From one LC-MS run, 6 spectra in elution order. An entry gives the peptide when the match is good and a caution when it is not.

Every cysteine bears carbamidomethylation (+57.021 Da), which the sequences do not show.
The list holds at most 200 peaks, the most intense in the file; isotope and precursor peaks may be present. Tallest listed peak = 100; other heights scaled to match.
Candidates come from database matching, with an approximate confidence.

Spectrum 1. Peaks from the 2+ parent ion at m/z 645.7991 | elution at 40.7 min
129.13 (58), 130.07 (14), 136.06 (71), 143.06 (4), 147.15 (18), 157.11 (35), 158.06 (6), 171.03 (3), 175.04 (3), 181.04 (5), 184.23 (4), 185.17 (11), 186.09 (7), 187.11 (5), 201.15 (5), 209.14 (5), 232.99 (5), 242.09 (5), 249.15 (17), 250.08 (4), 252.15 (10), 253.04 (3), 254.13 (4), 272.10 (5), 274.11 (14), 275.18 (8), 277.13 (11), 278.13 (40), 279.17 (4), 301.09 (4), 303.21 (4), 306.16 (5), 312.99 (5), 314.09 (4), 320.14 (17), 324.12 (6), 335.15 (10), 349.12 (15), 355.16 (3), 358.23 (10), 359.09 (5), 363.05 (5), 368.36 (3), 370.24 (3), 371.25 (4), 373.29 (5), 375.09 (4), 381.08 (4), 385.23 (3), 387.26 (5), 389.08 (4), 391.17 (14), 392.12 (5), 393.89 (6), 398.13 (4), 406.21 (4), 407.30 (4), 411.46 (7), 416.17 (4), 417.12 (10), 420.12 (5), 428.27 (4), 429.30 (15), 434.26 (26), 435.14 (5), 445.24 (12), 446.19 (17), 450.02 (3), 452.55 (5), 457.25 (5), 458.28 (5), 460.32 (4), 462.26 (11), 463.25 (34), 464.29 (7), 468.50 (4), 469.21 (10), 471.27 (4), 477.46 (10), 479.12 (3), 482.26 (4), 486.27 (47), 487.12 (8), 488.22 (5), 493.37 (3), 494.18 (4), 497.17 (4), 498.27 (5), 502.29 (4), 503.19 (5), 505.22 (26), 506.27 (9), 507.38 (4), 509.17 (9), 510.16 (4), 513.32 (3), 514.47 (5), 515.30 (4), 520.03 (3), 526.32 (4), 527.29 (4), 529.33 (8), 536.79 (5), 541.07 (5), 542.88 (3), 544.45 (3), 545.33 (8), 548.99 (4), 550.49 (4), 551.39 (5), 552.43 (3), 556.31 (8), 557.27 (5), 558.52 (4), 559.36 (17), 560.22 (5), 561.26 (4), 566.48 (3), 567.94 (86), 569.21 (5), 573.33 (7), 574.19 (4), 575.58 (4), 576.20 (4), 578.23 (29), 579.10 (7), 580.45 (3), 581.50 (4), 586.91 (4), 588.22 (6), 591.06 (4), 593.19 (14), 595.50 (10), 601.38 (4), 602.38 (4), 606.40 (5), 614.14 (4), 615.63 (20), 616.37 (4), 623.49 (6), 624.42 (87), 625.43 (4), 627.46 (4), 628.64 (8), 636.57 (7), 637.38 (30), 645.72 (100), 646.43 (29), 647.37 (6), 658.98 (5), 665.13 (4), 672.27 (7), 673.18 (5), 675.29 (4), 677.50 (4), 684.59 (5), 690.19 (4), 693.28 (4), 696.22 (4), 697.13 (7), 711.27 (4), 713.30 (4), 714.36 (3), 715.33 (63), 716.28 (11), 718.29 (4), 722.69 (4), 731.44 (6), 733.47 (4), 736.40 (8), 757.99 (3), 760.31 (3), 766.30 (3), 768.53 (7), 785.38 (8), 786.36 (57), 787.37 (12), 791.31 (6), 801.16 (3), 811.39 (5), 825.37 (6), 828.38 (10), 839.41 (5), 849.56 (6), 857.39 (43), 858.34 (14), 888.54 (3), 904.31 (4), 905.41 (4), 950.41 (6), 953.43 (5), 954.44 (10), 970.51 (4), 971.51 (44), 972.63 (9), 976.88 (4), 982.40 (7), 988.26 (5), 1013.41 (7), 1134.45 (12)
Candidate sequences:
1. (+43.01)-LYNAAHDQGMK, probability 80%
2. other, probability 20%
Precursor neutral mass: 1289.584 Da
Identified fragments:
147.15 → y(1)
278.13 → y(2)
335.15 → y(3)
463.25 → y(4)
578.23 → y(5)
715.33 → y(6)
358.23 → y(6)^2
786.36 → y(7)
857.39 → y(8)
429.30 → y(8)^2
971.51 → y(9)
486.27 → y(9)^2
1134.45 → y(10)
567.94 → y(10)^2
157.11 → b(1)
320.14 → b(2)
434.26 → b(3)
505.22 → b(4)
576.20 → b(5)
713.30 → b(6)
828.38 → b(7)
1013.41 → b(9)
445.24 → y(4)-H2O
446.19 → y(4)-NH3
839.41 → y(8)-H2O
953.43 → y(9)-H2O
954.44 → y(9)-NH3
416.17 → b(3)-H2O
417.12 → b(3)-NH3
811.39 → b(7)-NH3
129.13 → a(1)
406.21 → a(3)
136.06 → imm. Y
435.14 → b(3) 13C
464.29 → y(4) 13C
506.27 → b(4) 13C
579.10 → y(5) 13C
716.28 → y(6) 13C
787.37 → y(7) 13C
858.34 → y(8) 13C
972.63 → y(9) 13C

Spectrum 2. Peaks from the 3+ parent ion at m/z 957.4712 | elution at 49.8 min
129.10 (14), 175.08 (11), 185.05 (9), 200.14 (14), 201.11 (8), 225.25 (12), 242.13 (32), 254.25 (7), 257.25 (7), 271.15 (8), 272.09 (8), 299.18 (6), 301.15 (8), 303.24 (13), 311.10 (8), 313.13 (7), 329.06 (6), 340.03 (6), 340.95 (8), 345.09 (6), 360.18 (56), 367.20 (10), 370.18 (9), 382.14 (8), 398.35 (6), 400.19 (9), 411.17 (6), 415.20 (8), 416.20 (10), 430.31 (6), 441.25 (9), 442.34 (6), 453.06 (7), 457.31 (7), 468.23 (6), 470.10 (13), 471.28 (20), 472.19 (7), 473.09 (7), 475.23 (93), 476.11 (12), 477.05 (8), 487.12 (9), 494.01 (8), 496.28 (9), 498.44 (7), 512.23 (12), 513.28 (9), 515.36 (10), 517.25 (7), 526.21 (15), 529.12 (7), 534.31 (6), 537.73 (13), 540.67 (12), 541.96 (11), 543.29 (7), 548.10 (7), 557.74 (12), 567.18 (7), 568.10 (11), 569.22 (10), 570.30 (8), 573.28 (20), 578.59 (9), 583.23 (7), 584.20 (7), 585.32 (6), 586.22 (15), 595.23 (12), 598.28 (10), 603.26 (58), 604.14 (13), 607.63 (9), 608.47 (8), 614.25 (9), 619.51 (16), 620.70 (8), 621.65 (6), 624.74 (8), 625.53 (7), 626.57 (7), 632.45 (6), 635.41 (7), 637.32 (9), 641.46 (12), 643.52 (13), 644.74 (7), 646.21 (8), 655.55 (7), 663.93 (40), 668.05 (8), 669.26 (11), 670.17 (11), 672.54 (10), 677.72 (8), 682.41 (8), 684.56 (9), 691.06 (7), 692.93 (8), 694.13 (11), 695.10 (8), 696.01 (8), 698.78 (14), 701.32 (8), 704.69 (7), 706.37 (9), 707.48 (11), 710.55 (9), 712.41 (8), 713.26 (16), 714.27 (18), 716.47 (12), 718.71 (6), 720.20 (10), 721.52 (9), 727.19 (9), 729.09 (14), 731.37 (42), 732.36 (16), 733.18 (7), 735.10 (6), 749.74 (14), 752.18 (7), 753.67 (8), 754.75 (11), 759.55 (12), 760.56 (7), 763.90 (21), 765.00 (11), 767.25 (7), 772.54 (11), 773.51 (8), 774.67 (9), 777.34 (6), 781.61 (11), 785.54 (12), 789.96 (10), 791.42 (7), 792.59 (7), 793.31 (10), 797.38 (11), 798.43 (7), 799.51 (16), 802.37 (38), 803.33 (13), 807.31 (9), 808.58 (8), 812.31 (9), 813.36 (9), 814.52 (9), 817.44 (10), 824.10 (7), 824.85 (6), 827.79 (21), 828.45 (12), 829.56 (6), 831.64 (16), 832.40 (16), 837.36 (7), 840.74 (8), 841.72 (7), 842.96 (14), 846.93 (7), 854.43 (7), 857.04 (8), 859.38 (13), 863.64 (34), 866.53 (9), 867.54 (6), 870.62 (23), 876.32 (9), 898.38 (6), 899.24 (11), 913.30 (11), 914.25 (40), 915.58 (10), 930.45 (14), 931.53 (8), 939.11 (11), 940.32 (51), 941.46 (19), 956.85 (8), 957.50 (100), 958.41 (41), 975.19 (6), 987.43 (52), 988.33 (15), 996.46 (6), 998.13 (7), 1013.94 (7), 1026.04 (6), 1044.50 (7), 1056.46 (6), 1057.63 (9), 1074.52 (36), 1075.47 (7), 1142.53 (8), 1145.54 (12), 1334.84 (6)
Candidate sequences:
1. LQQTDGTAKQALAEAQAASGQAQQN(+0.98)GQR, probability 98%
Precursor neutral mass: 2869.392 Da
Identified fragments:
175.08 → y(1)
303.24 → y(2)
360.18 → y(3)
475.23 → y(4)
603.26 → y(5)
731.37 → y(6)
802.37 → y(7)
930.45 → y(8)
987.43 → y(9)
1074.52 → y(10)
1145.54 → y(11)
808.58 → y(16)^2
242.13 → b(2)
370.18 → b(3)
471.28 → b(4)
1142.53 → b(11)
663.93 → b(13)^2
863.64 → b(17)^2
899.24 → b(18)^2
714.27 → y(6)-NH3
1056.46 → y(10)-H2O
797.38 → b(8)-H2O
586.22 → b(5) or y(5)-NH3
763.90 → b(15)^2 or y(15)-H2O^2
476.11 → y(4) 13C
604.14 → y(5) 13C
732.36 → y(6) 13C
803.33 → y(7) 13C
931.53 → y(8) 13C
988.33 → y(9) 13C
1075.47 → y(10) 13C

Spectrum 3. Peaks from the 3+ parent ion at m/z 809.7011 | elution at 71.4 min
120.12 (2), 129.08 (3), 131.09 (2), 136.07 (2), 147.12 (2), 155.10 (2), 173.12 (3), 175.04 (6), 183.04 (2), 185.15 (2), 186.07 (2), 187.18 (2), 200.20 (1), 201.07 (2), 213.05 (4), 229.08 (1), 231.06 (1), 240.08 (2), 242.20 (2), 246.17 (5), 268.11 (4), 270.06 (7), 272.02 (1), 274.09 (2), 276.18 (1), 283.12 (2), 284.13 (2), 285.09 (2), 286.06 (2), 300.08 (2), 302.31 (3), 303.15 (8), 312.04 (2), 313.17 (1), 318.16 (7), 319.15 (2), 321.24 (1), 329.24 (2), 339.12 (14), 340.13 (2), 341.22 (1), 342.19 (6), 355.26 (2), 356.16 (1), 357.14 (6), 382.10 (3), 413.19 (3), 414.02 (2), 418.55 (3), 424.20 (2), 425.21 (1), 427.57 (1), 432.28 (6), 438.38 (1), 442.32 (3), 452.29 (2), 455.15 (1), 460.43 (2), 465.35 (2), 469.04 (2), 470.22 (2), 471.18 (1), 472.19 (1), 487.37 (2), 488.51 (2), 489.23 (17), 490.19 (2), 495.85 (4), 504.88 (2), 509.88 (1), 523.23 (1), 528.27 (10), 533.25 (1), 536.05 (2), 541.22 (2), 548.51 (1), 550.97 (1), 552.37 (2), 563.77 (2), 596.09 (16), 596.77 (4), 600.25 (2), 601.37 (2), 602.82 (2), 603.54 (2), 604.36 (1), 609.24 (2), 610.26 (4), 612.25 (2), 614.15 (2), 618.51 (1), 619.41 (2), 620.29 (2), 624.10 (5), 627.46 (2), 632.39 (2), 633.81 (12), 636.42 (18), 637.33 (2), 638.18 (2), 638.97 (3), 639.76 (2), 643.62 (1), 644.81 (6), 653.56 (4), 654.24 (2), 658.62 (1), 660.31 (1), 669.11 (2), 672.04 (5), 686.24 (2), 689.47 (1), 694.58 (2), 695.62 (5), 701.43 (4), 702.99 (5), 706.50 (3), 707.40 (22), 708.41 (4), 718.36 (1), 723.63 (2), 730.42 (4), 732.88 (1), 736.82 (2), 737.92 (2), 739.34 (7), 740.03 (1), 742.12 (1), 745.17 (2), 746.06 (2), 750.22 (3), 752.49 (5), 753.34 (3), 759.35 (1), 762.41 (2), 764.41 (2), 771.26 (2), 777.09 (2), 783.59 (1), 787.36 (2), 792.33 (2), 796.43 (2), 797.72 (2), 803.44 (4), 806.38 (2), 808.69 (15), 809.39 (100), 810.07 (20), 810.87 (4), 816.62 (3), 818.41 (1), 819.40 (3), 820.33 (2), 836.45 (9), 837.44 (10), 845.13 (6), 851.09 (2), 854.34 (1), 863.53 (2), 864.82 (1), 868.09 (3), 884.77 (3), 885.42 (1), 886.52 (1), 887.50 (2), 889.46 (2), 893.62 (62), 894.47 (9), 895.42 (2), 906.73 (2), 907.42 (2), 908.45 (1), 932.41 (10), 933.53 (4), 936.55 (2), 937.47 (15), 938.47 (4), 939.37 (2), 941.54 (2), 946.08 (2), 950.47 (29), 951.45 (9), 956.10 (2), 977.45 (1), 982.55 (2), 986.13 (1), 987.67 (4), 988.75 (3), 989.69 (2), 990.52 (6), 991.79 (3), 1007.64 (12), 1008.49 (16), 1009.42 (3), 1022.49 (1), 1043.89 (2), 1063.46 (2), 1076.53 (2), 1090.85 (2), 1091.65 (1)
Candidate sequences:
1. (+43.01)-AYM(+15.99)TSHSIPDGSIATEAFGEQR, probability 70%
2. other, probability 30%
Precursor neutral mass: 2426.081 Da
Identified fragments:
175.04 → y(1)
303.15 → y(2)
432.28 → y(3)
489.23 → y(4)
636.42 → y(5)
707.40 → y(6)
836.45 → y(7)
937.47 → y(8)
1008.49 → y(9)
633.81 → y(12)^2
739.34 → y(14)^2
837.44 → b(7)
950.47 → b(8)
990.52 → y(9)-H2O
932.41 → b(8)-H2O
644.81 → b(12)-H2O^2
120.12 → imm. F
490.19 → y(4) 13C
637.33 → y(5) 13C
708.41 → y(6) 13C
933.53 → b(8)-H2O 13C
938.47 → y(8) 13C
1009.42 → y(9) 13C

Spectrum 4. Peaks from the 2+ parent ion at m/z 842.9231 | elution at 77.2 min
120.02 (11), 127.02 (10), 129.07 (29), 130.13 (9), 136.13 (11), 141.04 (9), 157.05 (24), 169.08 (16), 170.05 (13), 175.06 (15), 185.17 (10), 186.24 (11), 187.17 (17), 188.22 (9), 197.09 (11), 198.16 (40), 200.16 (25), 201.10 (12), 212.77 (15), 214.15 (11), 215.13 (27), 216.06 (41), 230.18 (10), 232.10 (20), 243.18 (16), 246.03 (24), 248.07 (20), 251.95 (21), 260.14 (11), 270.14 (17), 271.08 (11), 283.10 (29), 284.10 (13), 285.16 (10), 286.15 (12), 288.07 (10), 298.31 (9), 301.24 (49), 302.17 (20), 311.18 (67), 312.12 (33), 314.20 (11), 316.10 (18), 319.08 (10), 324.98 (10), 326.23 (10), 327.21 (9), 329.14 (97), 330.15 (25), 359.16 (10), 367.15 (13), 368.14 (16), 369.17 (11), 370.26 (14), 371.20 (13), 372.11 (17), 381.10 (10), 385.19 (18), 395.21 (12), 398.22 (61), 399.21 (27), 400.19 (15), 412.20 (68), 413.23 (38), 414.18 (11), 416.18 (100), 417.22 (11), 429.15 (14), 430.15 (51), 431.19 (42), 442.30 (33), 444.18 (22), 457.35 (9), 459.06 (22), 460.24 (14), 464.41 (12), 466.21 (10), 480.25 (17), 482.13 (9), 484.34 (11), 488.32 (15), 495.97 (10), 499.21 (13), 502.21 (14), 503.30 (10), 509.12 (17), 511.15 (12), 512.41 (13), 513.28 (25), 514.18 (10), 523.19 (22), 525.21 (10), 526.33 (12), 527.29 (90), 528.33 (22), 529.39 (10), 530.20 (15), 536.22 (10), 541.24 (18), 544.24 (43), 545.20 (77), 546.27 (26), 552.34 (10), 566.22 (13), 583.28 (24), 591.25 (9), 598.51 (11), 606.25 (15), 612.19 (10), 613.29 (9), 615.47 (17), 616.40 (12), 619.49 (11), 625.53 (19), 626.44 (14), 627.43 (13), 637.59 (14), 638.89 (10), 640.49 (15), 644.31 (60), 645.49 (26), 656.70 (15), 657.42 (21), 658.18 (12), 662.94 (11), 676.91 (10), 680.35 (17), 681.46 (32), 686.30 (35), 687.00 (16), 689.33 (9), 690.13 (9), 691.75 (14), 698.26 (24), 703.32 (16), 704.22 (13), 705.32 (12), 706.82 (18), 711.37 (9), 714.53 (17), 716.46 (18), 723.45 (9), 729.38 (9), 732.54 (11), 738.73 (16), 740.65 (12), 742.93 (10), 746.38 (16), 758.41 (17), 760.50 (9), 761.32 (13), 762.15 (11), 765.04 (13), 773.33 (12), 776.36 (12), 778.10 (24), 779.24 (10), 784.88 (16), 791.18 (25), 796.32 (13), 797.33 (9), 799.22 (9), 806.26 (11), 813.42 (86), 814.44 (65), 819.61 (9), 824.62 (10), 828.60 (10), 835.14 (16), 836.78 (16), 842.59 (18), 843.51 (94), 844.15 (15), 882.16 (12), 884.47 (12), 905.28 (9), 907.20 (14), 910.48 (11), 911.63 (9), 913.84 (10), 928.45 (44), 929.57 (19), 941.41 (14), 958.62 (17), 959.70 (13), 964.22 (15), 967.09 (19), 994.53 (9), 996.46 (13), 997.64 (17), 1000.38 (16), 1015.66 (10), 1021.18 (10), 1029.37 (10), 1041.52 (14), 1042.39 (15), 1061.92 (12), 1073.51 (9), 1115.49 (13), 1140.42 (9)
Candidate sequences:
1. (+43.01)-ATLTDVIDPTAKPAND, probability 90%
Precursor neutral mass: 1683.832 Da
Identified fragments:
248.07 → y(2)
319.08 → y(3)
416.18 → y(4)
544.24 → y(5)
813.42 → y(8)
928.45 → y(9)
1041.52 → y(10)
216.06 → b(2)
329.14 → b(3)
430.15 → b(4)
545.20 → b(5)
644.31 → b(6)
311.18 → b(3)-H2O
412.20 → b(4)-H2O
301.24 → a(3)
729.38 → a(7)
417.22 → y(4) 13C
546.27 → b(5) 13C
645.49 → b(6) 13C
929.57 → y(9) 13C

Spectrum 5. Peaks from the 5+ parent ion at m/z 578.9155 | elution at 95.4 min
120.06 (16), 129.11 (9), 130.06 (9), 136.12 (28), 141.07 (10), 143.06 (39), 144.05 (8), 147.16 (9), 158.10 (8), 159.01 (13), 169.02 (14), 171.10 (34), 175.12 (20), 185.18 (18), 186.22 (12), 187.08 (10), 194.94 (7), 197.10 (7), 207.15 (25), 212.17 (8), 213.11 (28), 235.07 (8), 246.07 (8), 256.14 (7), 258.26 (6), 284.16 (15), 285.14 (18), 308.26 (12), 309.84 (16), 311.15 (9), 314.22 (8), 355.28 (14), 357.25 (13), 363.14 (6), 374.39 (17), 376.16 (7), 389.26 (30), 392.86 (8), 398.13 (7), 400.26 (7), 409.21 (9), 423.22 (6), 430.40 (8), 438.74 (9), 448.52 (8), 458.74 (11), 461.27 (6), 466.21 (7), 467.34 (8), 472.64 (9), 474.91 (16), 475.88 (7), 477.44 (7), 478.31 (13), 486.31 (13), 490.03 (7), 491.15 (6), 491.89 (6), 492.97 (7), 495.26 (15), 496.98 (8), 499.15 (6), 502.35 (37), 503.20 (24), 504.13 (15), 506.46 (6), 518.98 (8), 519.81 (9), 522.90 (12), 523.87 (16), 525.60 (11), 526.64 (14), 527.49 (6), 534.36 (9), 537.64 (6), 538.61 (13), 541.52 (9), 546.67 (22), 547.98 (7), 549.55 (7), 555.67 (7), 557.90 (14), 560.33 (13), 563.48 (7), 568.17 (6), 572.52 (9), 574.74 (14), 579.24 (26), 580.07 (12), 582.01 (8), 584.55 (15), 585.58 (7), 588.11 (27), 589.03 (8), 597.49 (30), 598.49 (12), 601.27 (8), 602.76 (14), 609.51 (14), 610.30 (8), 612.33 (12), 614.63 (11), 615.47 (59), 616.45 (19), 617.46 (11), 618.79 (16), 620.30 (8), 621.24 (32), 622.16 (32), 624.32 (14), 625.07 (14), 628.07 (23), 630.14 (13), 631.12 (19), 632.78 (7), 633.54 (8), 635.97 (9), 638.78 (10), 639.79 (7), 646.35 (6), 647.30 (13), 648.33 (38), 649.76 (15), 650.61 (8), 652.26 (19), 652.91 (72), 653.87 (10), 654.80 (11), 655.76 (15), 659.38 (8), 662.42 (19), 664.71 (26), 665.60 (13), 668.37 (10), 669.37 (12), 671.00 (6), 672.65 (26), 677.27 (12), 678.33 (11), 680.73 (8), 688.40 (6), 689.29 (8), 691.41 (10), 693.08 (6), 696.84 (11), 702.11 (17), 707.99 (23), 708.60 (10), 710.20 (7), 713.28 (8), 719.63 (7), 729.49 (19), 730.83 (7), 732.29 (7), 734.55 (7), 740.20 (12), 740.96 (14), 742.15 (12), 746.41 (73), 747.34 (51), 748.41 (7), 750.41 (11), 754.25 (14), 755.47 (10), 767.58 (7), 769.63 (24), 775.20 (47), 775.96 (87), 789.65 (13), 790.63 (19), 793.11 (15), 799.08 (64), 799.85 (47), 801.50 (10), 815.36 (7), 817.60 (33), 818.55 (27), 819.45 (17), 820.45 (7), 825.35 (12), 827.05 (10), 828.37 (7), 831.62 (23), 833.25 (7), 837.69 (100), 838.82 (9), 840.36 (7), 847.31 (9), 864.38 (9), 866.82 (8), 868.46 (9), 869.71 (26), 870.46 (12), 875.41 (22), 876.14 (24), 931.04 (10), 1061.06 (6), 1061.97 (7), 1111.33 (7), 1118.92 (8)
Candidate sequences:
1. VANPNASDEEILKR(+0.98)VELGHAMLLTLR, probability 65%
2. VANPN(+0.98)ASDEEILKRVELGHAMLLTLR, probability 15%
3. other, probability 20%
Positional isomers that this scan does not fully resolve.
Precursor neutral mass: 2889.541 Da
Identified fragments for the leading candidate:
175.12 → y(1)
389.26 → y(3)
502.35 → y(4)
615.47 → y(5)
746.41 → y(6)
817.60 → y(7)
876.14 → y(15)^2
622.16 → y(16)^3
799.08 → y(21)^3
171.10 → b(2)
285.14 → b(3)
691.41 → b(13)^2
158.10 → y(1)-NH3
729.49 → y(6)-NH3
143.06 → a(2)
616.45 → y(5) 13C

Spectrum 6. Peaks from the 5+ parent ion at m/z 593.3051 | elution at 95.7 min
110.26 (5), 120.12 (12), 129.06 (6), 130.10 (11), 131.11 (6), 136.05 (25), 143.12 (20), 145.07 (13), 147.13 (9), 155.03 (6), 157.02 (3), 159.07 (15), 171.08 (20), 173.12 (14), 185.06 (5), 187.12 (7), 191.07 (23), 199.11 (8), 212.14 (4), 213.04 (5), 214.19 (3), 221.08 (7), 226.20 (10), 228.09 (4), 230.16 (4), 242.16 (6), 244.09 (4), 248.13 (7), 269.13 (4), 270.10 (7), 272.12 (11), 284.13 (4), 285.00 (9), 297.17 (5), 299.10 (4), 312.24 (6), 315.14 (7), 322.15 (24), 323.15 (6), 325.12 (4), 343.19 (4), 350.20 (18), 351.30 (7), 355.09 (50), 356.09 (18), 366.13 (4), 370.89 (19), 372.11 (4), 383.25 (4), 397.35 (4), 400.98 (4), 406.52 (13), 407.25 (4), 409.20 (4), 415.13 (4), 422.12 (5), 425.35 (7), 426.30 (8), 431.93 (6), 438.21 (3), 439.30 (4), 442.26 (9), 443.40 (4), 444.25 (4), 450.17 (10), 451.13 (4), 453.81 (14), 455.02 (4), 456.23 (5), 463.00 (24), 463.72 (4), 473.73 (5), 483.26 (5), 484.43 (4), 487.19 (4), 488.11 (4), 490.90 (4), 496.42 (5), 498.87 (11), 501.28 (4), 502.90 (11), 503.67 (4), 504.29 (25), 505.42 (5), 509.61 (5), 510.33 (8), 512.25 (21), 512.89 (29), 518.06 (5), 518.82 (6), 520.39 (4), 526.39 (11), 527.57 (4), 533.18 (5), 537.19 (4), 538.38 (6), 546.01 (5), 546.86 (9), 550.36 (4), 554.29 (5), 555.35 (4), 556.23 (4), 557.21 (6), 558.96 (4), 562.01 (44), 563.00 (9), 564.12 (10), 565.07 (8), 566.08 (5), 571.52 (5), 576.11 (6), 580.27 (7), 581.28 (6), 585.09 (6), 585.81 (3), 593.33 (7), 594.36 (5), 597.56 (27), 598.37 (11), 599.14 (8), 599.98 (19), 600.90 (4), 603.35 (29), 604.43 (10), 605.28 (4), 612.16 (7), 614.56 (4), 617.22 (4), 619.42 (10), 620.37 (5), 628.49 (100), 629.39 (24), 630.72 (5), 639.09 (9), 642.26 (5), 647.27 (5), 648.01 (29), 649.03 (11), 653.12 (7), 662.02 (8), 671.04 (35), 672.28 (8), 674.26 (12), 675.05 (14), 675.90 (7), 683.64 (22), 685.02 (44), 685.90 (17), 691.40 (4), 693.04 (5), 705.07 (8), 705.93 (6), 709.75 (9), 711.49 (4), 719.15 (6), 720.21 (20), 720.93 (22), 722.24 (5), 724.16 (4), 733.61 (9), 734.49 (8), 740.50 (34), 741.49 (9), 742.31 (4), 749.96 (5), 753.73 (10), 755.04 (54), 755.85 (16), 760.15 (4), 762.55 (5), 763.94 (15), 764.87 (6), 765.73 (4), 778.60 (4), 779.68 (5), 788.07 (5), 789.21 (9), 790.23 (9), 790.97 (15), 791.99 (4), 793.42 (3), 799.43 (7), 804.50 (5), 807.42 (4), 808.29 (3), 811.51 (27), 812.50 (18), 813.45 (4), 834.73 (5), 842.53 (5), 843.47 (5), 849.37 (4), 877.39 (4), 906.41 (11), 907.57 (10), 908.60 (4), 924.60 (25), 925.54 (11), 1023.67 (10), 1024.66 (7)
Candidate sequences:
1. YWTAE(+14.02)HHGMAGIASAATAVVLAHVGQATK, probability 80%
2. other, probability 20%
Precursor neutral mass: 2961.489 Da
Identified fragments:
147.13 → y(1)
504.29 → y(5)
603.35 → y(6)
740.50 → y(7)
370.89 → y(7)^2
811.51 → y(8)
924.60 → y(9)
463.00 → y(9)^2
1023.67 → y(10)
562.01 → y(11)^2
597.56 → y(12)^2
683.64 → y(14)^2
350.20 → b(2)
498.87 → b(8)^2
599.98 → b(10)^2
628.49 → b(11)^2
685.02 → b(12)^2
763.94 → b(14)^2
130.10 → y(1)-NH3
755.04 → b(14)-H2O^2
159.07 → imm. W
505.42 → y(5) 13C
604.43 → y(6) 13C
741.49 → y(7) 13C
812.50 → y(8) 13C
925.54 → y(9) 13C
1024.66 → y(10) 13C

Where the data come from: The study covers Rhizobium sp. Leaf68 and Sphingomonas sp. Leaf257. Two leaf commensal bacteria, Sphingomonas Leaf257 and Rhizobium Leaf68, were recovered from Arabidopsis phyllosphere after mono- or co-colonization and their proteomes compared. Growth on agar served as a reference to in planta conditions. The aim was to test whether co-occurrence shifts proteome allocation. Cleavage enzyme: trypsin. How were the spectra acquired? On Orbitrap Fusion, using HCD. Expect fragment mass errors of up to 0.5 m/z.